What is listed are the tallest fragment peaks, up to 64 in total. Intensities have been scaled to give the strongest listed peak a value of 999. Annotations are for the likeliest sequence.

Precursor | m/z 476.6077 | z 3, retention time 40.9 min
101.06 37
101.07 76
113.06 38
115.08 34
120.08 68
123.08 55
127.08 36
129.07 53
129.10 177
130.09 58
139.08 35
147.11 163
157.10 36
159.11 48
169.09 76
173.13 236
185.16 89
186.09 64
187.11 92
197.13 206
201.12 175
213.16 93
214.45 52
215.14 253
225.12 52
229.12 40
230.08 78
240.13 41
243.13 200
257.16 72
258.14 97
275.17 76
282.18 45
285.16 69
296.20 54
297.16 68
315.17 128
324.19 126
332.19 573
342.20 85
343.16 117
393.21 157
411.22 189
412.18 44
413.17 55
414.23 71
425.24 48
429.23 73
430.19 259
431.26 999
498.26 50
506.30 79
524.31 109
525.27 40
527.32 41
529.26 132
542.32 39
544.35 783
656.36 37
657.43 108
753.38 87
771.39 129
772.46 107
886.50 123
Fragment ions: 147.11 y1; 275.17 y2; 332.19 y3; 431.26 y4; 544.35 y5; 657.43 y6; 772.46 y7; 886.50 y8; 243.13 b2; 342.20 b3; 429.23 b4; 542.32 b5; 656.36 b6; 771.39 b7; 129.10 y1-H2O; 130.09 y1-NH3; 257.16 y2-H2O; 258.14 y2-NH3; 315.17 y3-NH3; 414.23 y4-NH3; 527.32 y5-NH3; 225.12 b2-H2O; 324.19 b3-H2O; 411.22 b4-H2O; 524.31 b5-H2O; 753.38 b7-H2O; 215.14 a2; 157.10 internal VG; 159.11 internal VS-CO; 173.13 internal SL-CO; 185.16 internal IV-CO; 186.09 internal GQ; 187.11 internal VS; 201.12 internal SL; 213.16 internal IV; 229.12 internal DL; 230.08 internal ND; 285.16 internal VGQ; 343.16 internal LND; 430.19 internal SLND; 101.07 imm(Q)
Possible identities:
1. EIVSLNDLIVGQK	99%
Mods: none
Calculated monoisotopic mass: 1426.8031 Da
Precursor error: -1.3 ppm
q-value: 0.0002
Residues whose order the peaks leave open: E1-I2

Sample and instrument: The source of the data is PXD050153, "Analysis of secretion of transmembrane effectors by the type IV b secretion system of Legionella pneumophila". The sample was obtained from Legionella pneumophila. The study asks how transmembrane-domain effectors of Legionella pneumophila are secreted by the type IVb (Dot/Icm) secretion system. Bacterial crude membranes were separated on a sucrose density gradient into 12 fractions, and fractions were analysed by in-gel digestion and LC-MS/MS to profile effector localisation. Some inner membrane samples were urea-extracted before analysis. Proteins were digested with trypsin. Instrument used: Q Exactive. Fragmentation used: HCD.